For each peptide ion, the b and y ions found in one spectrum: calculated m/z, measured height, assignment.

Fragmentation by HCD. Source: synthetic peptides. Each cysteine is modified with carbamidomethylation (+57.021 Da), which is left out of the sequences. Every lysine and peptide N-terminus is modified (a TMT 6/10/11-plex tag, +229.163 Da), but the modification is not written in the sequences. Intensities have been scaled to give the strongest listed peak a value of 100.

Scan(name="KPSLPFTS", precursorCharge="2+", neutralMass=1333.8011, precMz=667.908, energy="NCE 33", masses=[207.098, 354.166, 442.802, 451.219, 491.328, 564.863, 587.428, 615.387, 748.388, 771.513, 884.597, 1128.718], heights=[10, 3, 92, 42, 23, 100, 45, 89, 13, 10, 43, 7], ion=["y2", "y3", "b4++", "y4", "b5++", "b6++", "b1", "b7++", "y7", "b3", "b4", "b6"])

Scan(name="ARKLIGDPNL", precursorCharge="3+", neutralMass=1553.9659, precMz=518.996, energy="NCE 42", masses=[132.102, 246.145, 301.207, 343.198, 407.787, 457.308, 464.329, 520.871, 549.382, 606.895, 655.421, 712.443], heights=[11, 6, 6, 6, 3, 3, 3, 3, 14, 100, 3, 9], ion=["y1", "y2", "b1", "y3", "b3++", "b2", "b4++", "b5++", "b6++", "b7++", "b8++", "b9++"])

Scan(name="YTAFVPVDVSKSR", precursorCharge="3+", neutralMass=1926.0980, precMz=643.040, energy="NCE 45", masses=[175.119, 262.151, 310.208, 353.724, 393.234, 403.258, 460.772, 494.281, 558.832, 565.318, 608.367, 619.409, 706.441, 712.387, 805.509, 811.455, 920.536, 1019.605, 1116.657, 1215.726, 1362.794, 1433.831], heights=[35, 5, 1, 3, 26, 35, 1, 41, 14, 100, 2, 3, 13, 72, 26, 22, 13, 6, 43, 4, 3, 1], ion=["y1", "y2", "y3++", "y4++", "b1", "y5++", "y6++", "b2", "y8++", "b3", "y9++", "y3", "y4", "b4", "y5", "b5", "y6", "y7", "y8", "y9", "y10", "y11"])

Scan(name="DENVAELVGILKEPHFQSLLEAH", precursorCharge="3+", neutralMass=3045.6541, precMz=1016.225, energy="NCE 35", masses=[156.077, 227.114, 345.197, 356.156, 469.241, 588.283, 687.351, 758.388, 870.519, 887.431, 935.040, 1000.515, 1052.096, 1099.583, 1156.605, 1178.595, 1233.176, 1289.718], heights=[100, 37, 15, 20, 11, 11, 17, 17, 46, 48, 91, 31, 15, 15, 24, 17, 11, 15], ion=["y1", "y2", "b1", "y3", "y4", "b3", "b4", "b5", "b12++", "b6", "b13++", "b7", "b15++", "b8", "b9", "y10", "b18++", "b19++"])

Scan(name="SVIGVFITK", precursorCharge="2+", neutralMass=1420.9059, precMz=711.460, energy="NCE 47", masses=[317.202, 376.276, 416.271, 477.323, 529.355, 586.376, 590.407, 685.445, 737.476, 832.513, 836.544, 893.566, 1006.650], heights=[100, 25, 60, 24, 19, 44, 8, 18, 6, 6, 1, 3, 1], ion=["b1", "y1", "b2", "y2", "b3", "b4", "y3", "b5", "y4", "b6", "y5", "y6", "y7"])

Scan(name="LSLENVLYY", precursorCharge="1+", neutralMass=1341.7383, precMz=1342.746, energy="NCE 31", masses=[343.254, 430.286, 543.370, 672.413, 786.456, 885.524, 998.608, 1161.672], heights=[6, 21, 22, 45, 100, 92, 75, 27], ion=["b1", "b2", "b3", "b4", "b5", "b6", "b7", "b8"])

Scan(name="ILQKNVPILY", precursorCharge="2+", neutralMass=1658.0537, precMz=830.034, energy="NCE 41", masses=[182.081, 295.165, 343.254, 456.338, 505.302, 528.352, 577.887, 584.397, 626.413, 682.955, 739.497, 941.655, 1055.698, 1154.766], heights=[2, 5, 20, 13, 1, 100, 58, 12, 8, 8, 1, 4, 13, 2], ion=["y1", "y2", "b1", "b2", "y4", "b5++", "b6++", "b3", "b7++", "b8++", "b9++", "b4", "b5", "b6"])

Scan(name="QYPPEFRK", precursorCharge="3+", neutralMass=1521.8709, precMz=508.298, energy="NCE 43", masses=[120.081, 266.692, 340.226, 358.229, 376.276, 453.274, 501.800, 521.292, 532.377, 583.332, 618.345, 679.445, 844.440, 905.541, 991.509, 1002.593, 1165.657], heights=[21, 1, 55, 100, 38, 5, 30, 81, 1, 25, 3, 4, 7, 6, 2, 9, 3], ion=["F immonium", "y2++", "y3++", "b1", "y1", "y5++", "y6++", "b2", "y2", "y7++", "b3", "y3", "b5", "y5", "b6", "y6", "y7"])

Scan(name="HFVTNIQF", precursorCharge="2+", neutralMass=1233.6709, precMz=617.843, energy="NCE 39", masses=[166.086, 294.145, 357.710, 367.229, 414.732, 471.274, 514.298, 613.366, 714.414, 828.457, 941.541], heights=[17, 8, 23, 54, 41, 15, 77, 53, 24, 100, 12], ion=["y1", "y2", "b4++", "b1", "b5++", "b6++", "b2", "b3", "b4", "b5", "b6"])

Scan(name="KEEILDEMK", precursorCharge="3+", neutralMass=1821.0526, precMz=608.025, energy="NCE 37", masses=[294.218, 358.739, 376.276, 423.260, 479.802, 507.316, 536.344, 587.428, 593.858, 636.359, 658.379, 716.471, 723.899, 751.386, 845.513, 864.470, 958.597, 977.554, 1071.681, 1106.596, 1186.708, 1235.639, 1315.751], heights=[8, 22, 27, 100, 43, 27, 20, 5, 75, 40, 22, 2, 8, 40, 12, 27, 8, 10, 5, 5, 12, 5, 8], ion=["b1++", "b2++", "y1", "b3++", "b4++", "y2", "b5++", "b1", "b6++", "y3", "b7++", "b2", "b8++", "y4", "b3", "y5", "b4", "y6", "b5", "y7", "b6", "y8", "b7"])

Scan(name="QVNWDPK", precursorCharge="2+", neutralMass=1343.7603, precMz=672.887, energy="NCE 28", masses=[358.229, 376.276, 457.297, 473.328, 571.340, 588.355, 757.419, 774.435, 872.446, 888.478, 987.546], heights=[9, 2, 5, 100, 3, 2, 2, 1, 42, 2, 2], ion=["b1", "y1", "b2", "y2", "b3", "y3", "b4", "y4", "b5", "y5", "y6"])

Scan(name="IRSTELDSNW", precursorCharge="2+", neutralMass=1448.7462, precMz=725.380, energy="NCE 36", masses=[205.097, 319.140, 343.254, 408.742, 465.285, 499.355, 522.798, 566.314, 623.335, 687.435, 816.478, 929.562, 1044.589, 1131.621, 1245.664], heights=[12, 4, 6, 22, 6, 4, 100, 16, 16, 2, 18, 6, 37, 6, 9], ion=["y1", "y2", "b1", "b5++", "b6++", "b2", "b7++", "b8++", "b9++", "b4", "b5", "b6", "b7", "b8", "b9"])

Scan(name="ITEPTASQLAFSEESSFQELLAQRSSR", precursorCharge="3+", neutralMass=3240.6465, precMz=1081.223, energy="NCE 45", masses=[175.119, 262.151, 343.254, 349.183, 352.694, 409.236, 444.302, 465.778, 505.284, 573.345, 594.328, 633.343, 667.862, 704.380, 711.378, 754.894, 771.445, 817.464, 819.416, 842.482, 927.453, 929.514, 930.548, 1000.987, 1036.506, 1057.573, 1059.591, 1170.657, 1187.649, 1241.694], heights=[21, 5, 47, 13, 1, 2, 32, 6, 2, 100, 1, 1, 1, 3, 2, 4, 35, 2, 2, 30, 1, 20, 7, 1, 1, 23, 2, 12, 1, 4], ion=["y1", "y2", "b1", "y3", "y6++", "y7++", "b2", "y8++", "y4", "b3", "y10++", "y5", "y11++", "y6", "y12++", "y13++", "b5", "y7", "y14++", "b6", "y16++", "b7", "y8", "y17++", "y18++", "b8", "y9", "b9", "y10", "b10"])